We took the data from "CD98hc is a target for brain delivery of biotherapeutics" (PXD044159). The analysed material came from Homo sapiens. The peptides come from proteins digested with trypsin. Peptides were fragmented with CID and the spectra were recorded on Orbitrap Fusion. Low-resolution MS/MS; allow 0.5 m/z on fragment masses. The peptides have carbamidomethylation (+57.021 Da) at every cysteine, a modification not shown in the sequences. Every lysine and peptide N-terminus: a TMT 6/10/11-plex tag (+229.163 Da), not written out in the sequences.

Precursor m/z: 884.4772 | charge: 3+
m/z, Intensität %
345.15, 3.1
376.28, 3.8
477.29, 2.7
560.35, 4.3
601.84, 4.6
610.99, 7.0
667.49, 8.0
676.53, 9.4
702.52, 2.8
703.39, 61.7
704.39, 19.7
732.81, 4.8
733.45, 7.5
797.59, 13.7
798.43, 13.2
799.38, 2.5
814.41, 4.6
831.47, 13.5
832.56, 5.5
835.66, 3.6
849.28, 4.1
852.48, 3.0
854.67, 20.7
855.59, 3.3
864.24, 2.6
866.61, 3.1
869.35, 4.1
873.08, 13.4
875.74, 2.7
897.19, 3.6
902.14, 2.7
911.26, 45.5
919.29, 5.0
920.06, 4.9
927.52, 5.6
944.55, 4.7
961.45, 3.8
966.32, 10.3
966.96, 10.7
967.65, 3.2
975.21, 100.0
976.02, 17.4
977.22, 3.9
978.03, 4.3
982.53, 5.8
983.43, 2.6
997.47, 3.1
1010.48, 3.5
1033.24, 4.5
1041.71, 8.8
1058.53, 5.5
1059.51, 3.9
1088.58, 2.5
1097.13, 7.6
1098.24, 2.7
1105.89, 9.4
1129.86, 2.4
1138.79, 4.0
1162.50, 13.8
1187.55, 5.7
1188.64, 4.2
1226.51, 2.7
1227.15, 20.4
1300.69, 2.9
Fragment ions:
- 376.28: y1
- 477.29: y2
- 703.39: y4
- 831.47: y5
- 944.55: y6
- 1058.53: y7
- 1187.55: y8
- 1300.69: y9
- 835.66: y12(2+)
- 869.35: b6
- 982.53: b7
- 560.35: b8(2+)
- 610.99: b9(2+)
- 676.53: b10(2+)
- 797.59: b12(2+)
- 854.67: b13(2+)
- 911.26: b14(2+)
- 975.21: b15(2+)
- 814.41: y5-NH3
- 852.48: b6-NH3
- 966.32: b15-H2O(2+) or b15-NH3(2+)
- 704.39: y4 M+1
- 832.56: y5 M+1
- 983.43: b7 M+1
- 1059.51: y7 M+1
- 1188.64: y8 M+1
Potential peptides:
1) NLPEDAIHTMIENLQPETK 99%
Modified residues: only the fixed ones; Chemical formula: C110[13C]8H193N27[15N]2O37S; Mass error: +2.1 ppm; Matched intensity: 62%; Cleavages seen: 12 of 18; Protein match: Collagen alpha-1(XII) chain (COL12A1, Q99715); Residues: 952-970; Residues the ladder does not order: N1-A6, P16-E17